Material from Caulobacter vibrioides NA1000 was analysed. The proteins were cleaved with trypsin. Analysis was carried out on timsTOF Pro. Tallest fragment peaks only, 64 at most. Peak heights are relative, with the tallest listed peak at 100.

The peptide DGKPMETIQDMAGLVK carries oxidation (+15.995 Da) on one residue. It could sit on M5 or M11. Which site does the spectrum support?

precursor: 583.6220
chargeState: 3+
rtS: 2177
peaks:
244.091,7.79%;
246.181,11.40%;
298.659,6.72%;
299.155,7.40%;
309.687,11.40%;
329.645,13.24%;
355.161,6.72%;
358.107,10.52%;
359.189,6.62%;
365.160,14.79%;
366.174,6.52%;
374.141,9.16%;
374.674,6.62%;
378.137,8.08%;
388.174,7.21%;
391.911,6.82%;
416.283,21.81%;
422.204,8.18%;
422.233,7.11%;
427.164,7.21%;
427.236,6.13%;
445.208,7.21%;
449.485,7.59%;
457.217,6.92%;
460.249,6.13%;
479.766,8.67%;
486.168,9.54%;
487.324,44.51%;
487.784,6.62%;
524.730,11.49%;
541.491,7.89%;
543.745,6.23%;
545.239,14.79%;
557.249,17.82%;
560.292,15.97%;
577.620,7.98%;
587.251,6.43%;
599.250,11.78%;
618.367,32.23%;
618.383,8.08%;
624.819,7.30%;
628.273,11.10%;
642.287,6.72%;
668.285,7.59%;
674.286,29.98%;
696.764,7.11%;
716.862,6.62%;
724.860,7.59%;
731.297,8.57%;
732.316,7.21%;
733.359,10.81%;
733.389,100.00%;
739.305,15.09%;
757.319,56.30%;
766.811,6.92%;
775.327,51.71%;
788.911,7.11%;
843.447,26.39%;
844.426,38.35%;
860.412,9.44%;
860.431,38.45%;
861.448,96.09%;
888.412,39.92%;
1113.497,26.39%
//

y7 at 733.389, b7 at 775.327 and y8 at 861.448 will fit M5 but will not fit M11. The residue carrying it is M5: DGKPM[Oxidation]ETIQDMAGLVK.

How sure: 0.99
Peak labels:
246.18  y2
416.28  y4
487.32  y5
618.37  y6
309.69  y6++
733.39  y7
861.45  y8
724.86  y13++
788.91  y14++
545.24  b5
674.29  b6
775.33  b7
388.17  b7++
888.41  b8
843.45  y8-H2O
844.43  y8-NH3
757.32  b7-H2O
1113.50  b10-H2O
557.25  b10-H2O++
577.62  precursor-H2O+++
244.09  internal QD
374.14  internal PM[Oxidation]E